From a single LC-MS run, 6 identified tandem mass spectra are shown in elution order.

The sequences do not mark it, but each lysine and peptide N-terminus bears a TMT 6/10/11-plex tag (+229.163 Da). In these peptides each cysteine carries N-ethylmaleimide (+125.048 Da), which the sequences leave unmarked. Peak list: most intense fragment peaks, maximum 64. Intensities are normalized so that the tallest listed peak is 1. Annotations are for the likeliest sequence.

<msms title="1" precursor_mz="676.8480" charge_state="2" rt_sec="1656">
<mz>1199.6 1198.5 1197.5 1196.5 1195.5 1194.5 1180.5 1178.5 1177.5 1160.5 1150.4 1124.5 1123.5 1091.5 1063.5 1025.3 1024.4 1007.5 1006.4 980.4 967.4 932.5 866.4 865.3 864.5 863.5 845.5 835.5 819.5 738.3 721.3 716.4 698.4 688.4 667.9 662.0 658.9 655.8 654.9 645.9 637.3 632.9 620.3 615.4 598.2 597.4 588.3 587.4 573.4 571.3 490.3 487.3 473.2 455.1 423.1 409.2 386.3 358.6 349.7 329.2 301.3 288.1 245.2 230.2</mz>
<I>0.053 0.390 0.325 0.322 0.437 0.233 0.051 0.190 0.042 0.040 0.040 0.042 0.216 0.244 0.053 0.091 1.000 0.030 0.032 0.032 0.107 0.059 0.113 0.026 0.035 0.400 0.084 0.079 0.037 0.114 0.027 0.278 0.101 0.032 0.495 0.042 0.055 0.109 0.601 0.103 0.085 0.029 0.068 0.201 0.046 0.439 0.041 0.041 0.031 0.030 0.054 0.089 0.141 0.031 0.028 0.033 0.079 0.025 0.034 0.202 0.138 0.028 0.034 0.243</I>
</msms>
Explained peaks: y3 at 490.3, y4 at 637.3, y5 at 738.3, y6 at 866.4, y7 at 967.4, y8 at 1024.4, b1 at 329.2, b2 at 386.3, b3 at 487.3, b4 at 615.4, b5 at 716.4, b6 at 863.5, b7 at 1091.5, b8 at 1178.5, y3-NH3 at 473.2, y4-NH3 at 620.3, y5-NH3 at 721.3, y8-H2O at 1006.4, b4-H2O at 597.4, b5-H2O at 698.4, b6-H2O at 845.5, b8-H2O at 1160.5, a1 at 301.3, a4 at 587.4, a5 at 688.4, a6 at 835.5, a7 at 1063.5, parent-H2O²⁺ at 667.9, b6+i at 864.5, y8+i at 1025.3
Rank 1: VGTQTFCSR
Confidence: 0.99

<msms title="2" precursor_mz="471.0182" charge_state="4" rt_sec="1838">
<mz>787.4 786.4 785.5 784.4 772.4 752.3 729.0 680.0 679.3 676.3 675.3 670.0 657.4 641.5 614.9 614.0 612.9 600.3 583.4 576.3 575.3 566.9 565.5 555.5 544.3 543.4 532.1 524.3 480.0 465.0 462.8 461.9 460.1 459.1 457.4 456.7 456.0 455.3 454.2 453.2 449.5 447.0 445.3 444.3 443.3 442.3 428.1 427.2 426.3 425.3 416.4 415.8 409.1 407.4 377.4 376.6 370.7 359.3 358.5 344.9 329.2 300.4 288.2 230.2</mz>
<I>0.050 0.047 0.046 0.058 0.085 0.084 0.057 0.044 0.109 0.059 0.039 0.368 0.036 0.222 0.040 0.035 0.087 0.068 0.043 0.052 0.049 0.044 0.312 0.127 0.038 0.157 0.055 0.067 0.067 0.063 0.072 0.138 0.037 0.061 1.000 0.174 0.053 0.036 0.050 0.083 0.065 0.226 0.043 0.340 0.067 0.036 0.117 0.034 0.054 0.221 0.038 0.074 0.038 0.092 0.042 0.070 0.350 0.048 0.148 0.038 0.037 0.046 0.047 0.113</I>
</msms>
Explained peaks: y2 at 288.2, y3 at 425.3, y4 at 524.3, y5 at 752.3, y6²⁺ at 555.5, y6³⁺ at 370.7, y7²⁺ at 612.9, y8²⁺ at 641.5, y8³⁺ at 428.1, y9²⁺ at 670.0, y9³⁺ at 447.0, b2 at 444.3, b3 at 543.4, b4 at 600.3, b5 at 657.4, b6 at 772.4, b7²⁺ at 565.5, b8²⁺ at 679.3, b2+i at 445.3, b3+i at 544.3
Rank 1: VDVGGDKCVHLR
Confidence: 0.99

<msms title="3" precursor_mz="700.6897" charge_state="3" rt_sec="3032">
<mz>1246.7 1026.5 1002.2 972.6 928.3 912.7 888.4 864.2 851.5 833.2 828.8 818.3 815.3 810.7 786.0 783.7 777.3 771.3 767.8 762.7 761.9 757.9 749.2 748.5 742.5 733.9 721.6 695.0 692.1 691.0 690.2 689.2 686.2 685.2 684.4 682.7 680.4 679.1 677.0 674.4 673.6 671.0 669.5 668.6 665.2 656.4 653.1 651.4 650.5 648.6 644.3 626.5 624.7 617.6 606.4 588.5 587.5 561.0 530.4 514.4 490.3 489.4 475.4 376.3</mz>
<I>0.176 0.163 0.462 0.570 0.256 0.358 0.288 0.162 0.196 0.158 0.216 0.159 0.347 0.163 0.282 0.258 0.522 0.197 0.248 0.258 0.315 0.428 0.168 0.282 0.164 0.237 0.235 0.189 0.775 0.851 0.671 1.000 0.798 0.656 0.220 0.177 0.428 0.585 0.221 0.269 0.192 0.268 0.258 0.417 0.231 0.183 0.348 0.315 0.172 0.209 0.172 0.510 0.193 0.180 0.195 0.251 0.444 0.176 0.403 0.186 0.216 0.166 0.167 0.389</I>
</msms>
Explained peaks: y1 at 376.3, y3 at 530.4, y4 at 587.5, y12²⁺ at 828.8, b4 at 721.6, b8²⁺ at 626.5, b11²⁺ at 786.0, y5-H2O at 684.4, b8-H2O²⁺ at 617.6, b10-H2O²⁺ at 748.5, parent-H2O³⁺ at 695.0
Rank 1: QSLYCSNTFDGPGK
Confidence: 0.90

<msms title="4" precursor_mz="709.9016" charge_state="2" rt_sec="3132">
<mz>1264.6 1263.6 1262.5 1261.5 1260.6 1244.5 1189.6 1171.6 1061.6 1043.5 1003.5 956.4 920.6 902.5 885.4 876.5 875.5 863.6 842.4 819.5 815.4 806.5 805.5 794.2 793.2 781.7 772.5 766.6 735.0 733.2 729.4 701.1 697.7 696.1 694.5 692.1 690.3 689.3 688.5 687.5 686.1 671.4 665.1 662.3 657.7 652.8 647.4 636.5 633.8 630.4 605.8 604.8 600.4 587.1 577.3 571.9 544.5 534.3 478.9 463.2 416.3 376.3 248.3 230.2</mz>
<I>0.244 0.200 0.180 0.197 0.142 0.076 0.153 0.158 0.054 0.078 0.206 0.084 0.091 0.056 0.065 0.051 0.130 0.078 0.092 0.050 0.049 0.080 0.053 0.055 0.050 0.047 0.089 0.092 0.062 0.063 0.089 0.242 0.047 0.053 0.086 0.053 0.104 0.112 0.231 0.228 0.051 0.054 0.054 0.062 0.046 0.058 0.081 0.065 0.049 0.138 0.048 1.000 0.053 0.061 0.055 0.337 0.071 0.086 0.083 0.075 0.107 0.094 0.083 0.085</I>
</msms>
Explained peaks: y1 at 376.3, y2 at 463.2, y3 at 534.3, y4 at 647.4, y5 at 875.5, y6 at 1003.5, b1 at 416.3, b2 at 544.5, b3 at 772.5, b4 at 885.4, b5 at 956.4, b6 at 1043.5, y4-NH3 at 630.4, parent-H2O²⁺ at 701.1, y5+i at 876.5
Rank 1: WQCLASK
Confidence: 0.99

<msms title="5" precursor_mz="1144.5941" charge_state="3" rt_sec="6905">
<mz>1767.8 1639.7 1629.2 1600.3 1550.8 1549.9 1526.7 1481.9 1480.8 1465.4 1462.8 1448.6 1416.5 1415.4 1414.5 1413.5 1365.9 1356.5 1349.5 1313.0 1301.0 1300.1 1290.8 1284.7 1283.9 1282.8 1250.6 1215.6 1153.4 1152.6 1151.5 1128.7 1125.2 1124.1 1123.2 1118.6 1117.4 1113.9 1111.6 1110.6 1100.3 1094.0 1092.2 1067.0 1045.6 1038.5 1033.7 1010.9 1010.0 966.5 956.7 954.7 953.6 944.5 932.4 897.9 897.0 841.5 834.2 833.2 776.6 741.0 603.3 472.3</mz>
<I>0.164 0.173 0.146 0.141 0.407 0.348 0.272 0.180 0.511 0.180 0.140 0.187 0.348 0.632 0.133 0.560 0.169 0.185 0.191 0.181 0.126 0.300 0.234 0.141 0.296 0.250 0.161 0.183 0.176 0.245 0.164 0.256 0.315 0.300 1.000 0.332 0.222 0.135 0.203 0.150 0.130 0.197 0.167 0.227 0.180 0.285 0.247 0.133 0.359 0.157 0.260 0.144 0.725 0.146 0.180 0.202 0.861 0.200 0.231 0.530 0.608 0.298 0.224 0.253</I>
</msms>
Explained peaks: y4 at 472.3, y5 at 603.3, y8 at 932.4, y10 at 1152.6, y12 at 1356.5, y13 at 1413.5, y14 at 1526.7, y15 at 1639.7, y16 at 1767.8, b8 at 944.5, b10 at 1128.7, b11 at 1215.6, b13²⁺ at 741.0, b14²⁺ at 776.6, b15²⁺ at 833.2, b16²⁺ at 897.0, b17²⁺ at 953.6, b18²⁺ at 1010.0, b19²⁺ at 1038.5, b20²⁺ at 1067.0, b23²⁺ at 1250.6, b24²⁺ at 1300.1, b26²⁺ at 1415.4, b30²⁺ at 1629.2, b10-H2O at 1110.6, b13-H2O at 1462.8, b13 or b27²⁺ at 1480.8, y10+i at 1153.4, y13+i at 1414.5
Rank 1: LAASEAATAISHQAIQILGGM(+15.99)GYVTEMPAER
Confidence: 0.98

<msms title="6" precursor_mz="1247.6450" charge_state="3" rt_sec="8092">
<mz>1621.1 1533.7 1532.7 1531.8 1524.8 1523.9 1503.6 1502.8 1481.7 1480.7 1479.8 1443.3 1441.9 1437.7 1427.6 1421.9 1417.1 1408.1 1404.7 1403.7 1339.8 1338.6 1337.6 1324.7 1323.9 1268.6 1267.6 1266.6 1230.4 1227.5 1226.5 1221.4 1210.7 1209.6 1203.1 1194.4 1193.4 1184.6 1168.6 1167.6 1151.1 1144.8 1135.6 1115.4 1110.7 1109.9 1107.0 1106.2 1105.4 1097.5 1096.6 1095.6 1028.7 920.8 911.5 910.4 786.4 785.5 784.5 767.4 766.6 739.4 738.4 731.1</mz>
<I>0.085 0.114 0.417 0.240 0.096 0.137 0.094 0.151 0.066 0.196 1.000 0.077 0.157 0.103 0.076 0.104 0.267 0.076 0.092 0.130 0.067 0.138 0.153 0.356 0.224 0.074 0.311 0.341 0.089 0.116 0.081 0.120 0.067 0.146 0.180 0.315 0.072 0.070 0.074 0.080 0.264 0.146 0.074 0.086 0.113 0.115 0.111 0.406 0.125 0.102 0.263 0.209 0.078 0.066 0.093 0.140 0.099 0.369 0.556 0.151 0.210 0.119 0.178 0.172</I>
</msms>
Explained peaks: y7 at 784.5, y10 at 1095.6, y11 at 1209.6, y13 at 1337.6, y15 at 1523.9, b4 at 738.4, b6 at 910.4, b7 at 1096.6, b8 at 1167.6, b10 at 1403.7, b11²⁺ at 731.1, b12 at 1531.8, b12²⁺ at 766.6, b18²⁺ at 1109.9, b20²⁺ at 1203.1, b23²⁺ at 1323.9, b25²⁺ at 1421.9, b6+i at 911.5, b7+i at 1097.5, b8+i at 1168.6, y11+i at 1210.7, y13+i at 1338.6, b10+i at 1404.7, y15+i at 1524.8
Rank 1: FFVDGDWAVHGAPPESLYSVAGNPVDPLAQVTR
Confidence: 0.90

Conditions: The sample material stems from Mus musculus. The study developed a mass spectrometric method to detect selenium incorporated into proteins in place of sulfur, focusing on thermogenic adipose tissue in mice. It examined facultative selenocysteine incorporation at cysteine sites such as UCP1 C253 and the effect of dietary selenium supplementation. Proteins were subjected to digestion with trypsin. The measurements used LTQ Orbitrap Velos as the mass spectrometer and CID for fragmentation. Fragments were measured at unit resolution, so match them within 0.5 m/z.